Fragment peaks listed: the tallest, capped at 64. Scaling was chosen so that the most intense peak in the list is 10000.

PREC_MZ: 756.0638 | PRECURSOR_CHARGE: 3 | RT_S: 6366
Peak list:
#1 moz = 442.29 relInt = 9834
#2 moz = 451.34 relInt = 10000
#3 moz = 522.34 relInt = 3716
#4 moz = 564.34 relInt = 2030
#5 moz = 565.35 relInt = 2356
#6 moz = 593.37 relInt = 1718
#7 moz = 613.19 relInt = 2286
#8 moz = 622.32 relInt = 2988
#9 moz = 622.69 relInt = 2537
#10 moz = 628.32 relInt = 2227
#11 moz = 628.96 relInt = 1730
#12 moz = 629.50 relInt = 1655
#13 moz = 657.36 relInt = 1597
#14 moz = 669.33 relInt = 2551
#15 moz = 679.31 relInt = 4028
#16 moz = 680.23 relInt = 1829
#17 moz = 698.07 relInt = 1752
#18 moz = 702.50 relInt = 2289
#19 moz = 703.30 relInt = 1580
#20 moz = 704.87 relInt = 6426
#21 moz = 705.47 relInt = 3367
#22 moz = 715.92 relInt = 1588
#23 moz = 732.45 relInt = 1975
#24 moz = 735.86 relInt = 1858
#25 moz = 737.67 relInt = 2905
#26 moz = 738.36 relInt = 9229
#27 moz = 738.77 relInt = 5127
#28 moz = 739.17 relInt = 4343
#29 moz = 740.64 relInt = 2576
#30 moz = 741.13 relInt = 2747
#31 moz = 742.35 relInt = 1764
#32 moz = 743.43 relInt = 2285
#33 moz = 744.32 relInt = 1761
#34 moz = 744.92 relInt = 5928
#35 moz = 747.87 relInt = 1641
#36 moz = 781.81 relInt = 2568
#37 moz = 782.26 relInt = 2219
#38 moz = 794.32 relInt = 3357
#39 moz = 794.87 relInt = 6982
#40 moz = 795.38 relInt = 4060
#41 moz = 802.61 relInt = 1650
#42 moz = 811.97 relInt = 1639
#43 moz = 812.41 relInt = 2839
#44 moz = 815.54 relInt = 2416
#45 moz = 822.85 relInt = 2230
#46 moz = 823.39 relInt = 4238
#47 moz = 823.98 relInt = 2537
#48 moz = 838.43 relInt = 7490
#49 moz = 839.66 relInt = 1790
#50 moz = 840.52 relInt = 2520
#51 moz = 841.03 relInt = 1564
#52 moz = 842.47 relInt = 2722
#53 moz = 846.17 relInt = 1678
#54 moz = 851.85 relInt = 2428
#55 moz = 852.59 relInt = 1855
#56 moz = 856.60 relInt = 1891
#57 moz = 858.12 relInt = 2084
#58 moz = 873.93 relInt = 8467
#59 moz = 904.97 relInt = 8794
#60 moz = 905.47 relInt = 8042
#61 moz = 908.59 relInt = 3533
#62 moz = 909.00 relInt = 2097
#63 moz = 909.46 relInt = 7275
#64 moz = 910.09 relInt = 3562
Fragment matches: 451.34 [y1], 565.35 [y2 or b2], 622.32 [y3], 628.96 [b7^2+], 679.31 [y4 or b3], 702.50 [b8^2+], 794.32 [b10^2+ or y11^2+], 823.39 [b11^2+], 908.59 [b13^2+]
Possible identities:
#1 [TMTpro]-EMNWLDYFALGGNK[TMTpro] (prob. 90%)
Modified residues: a TMTpro tag on the N-terminus and a TMTpro tag on K14
Formula: C92[13C]14H158N20[15N]4O28S
Calculated monoisotopic mass: 2265.1749 Da
Share of listed intensity explained: 16%
Bonds covered: 4 of 13
Protein's organism: Homo sapiens
Order not shown by the fragments: E1-Y7, A9-G11, G12-N13

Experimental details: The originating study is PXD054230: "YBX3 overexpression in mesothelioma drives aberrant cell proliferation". The analysed material came from Homo sapiens. OOPS (AGPC phase partition) interfaces and inputs solubilised in RapiGest, reduced, alkylated, trypsin digested, TMTpro labelled, high-pH reverse-phase fractionated; nano-LC C18 on Orbitrap Eclipse, DDA with TMT MS2/MS3. Digestion enzyme: trypsin. Fragmentation | CID. Fragment masses are of low resolution, good to about 0.5 m/z.